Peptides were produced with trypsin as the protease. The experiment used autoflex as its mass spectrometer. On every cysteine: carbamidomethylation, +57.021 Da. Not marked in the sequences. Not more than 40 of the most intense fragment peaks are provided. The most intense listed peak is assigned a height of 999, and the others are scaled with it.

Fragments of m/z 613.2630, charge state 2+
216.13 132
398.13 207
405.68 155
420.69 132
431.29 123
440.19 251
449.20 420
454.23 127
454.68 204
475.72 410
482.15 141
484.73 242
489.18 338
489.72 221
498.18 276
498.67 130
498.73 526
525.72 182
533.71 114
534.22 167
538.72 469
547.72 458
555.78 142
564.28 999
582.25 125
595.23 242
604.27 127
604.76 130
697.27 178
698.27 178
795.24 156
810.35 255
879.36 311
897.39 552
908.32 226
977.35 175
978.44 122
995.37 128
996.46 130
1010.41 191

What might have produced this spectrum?
SKS[+79.9663]CHDLSVL
Reliability: secure, 98%

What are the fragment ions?
parent-98^2+ 564.28, b8-98 897.39, b9-98^2+ 498.73, b9-18^2+ 538.72, b9^2+ 547.72, b8-98^2+ 449.20, b8-18^2+ 489.18, b8^2+ 498.18, b7-98 810.35, b7 908.32, b6^2+ 398.13, b7^2+ 454.68, y8 1010.41, b6-98 697.27, b8-18 977.35, b6 795.24, b7-98^2+ 405.68, b2 216.13, parent-17^2+ 604.76, b9-98 996.46, b8 995.37, parent-18^2+ 604.27, b5-98 582.25, y4 431.29

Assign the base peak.
The annotation at m/z 564.28 is parent-98^2+, which stands for the whole peptide after loss of phosphoric acid.